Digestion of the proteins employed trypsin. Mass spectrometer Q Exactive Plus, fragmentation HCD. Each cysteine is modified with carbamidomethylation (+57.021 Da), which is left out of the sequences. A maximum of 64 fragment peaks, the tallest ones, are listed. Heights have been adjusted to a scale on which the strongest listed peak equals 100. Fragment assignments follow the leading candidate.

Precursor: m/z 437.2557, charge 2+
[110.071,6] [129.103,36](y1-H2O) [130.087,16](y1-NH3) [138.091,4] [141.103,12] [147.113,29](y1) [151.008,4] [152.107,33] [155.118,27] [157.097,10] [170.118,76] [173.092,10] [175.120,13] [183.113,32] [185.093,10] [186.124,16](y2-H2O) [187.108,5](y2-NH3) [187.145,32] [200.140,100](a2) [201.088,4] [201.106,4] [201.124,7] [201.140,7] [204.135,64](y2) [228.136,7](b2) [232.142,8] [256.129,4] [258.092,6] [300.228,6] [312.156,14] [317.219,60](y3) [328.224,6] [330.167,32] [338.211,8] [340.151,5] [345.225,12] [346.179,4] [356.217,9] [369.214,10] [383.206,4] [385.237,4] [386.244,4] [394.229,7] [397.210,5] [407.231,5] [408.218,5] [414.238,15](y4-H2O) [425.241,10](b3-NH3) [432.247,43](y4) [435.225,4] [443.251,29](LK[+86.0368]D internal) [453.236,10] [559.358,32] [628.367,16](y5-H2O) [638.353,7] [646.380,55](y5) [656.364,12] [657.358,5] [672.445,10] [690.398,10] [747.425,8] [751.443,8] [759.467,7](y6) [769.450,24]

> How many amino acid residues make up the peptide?
The peptide has 7 residues.

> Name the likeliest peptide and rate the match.
NLK[+86.0368]DLGK - very likely, 90%